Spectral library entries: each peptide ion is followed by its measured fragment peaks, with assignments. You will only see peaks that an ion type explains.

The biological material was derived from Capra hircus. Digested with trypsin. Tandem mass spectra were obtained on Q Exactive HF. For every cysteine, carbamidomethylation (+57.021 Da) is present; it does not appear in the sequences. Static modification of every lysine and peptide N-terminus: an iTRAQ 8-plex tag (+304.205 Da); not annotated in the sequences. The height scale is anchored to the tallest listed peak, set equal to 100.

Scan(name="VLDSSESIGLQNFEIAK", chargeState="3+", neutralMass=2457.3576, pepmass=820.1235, ms2=[
    (101.072,26.07,"immonium Q"),
    (102.055,20.34,"immonium E"),
    (143.118,23.18,"int. IG-28"),
    (171.114,20.13,"int. IG"),
    (242.149,11.16,"int. LQ"),
    (243.109,14.37,"int. QN"),
    (262.119,12.84,"int. NF"),
    (305.208,37.14,"intact tag"),
    (373.151,14.43,"int. NFE-18"),
    (391.161,19.01,"int. NFE"),
    (404.275,100.00,"b1"),
    (451.315,91.32,"y1"),
    (517.362,39.29,"b2"),
    (522.351,75.21,"y2"),
    (632.384,66.39,"b3"),
    (635.440,42.86,"y3"),
    (701.417,13.68,"b4-18"),
    (719.423,25.49,"b4"),
    (764.475,31.93,"y4"),
    (788.441,24.28,"b5-18"),
    (806.455,24.74,"b5"),
    (911.546,12.14,"y5"),
    (935.508,42.69,"b6"),
    (1004.517,54.25,"b7-18"),
    (1022.532,57.05,"b7"),
    (1117.600,23.60,"b8-18"),
    (1135.609,11.45,"b8"),
    (1192.627,39.80,"b9")
])
Confidence: 0.99

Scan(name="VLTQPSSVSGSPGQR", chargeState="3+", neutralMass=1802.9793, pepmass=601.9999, ms2=[
    (101.071,26.00,"immonium Q"),
    (157.097,15.86,"int. PS-28"),
    (167.081,9.83,"int. PS-18"),
    (175.119,22.86,"y1"),
    (185.092,8.47,"int. PS"),
    (212.104,4.61,"int. TQ-18"),
    (226.119,3.89,"int. QP"),
    (229.130,3.80,"y4^2"),
    (230.113,5.65,"int. TQ"),
    (254.114,18.23,"int. PSS-18"),
    (272.125,4.07,"int. PSS"),
    (283.140,9.54,"int. PGQ"),
    (286.151,4.19,"y2-17"),
    (376.283,10.75,"a1"),
    (404.277,100.00,"b1"),
    (440.225,25.88,"y4-17"),
    (457.253,22.60,"y4"),
    (489.371,4.19,"a2"),
    (517.361,45.61,"b2"),
    (544.283,7.79,"y5"),
    (600.398,29.86,"b3-18"),
    (618.409,14.72,"b3"),
    (670.326,4.25,"y7-18"),
    (688.337,65.48,"y7"),
    (718.478,5.11,"a4"),
    (728.455,12.48,"b4-18"),
    (746.467,29.52,"b4"),
    (787.407,14.03,"y8"),
    (874.439,24.45,"y9"),
    (961.469,16.81,"y10"),
    (999.574,5.30,"b7-18"),
    (1040.508,6.34,"y11-18"),
    (1058.523,29.03,"y11")
])
Confidence: 0.99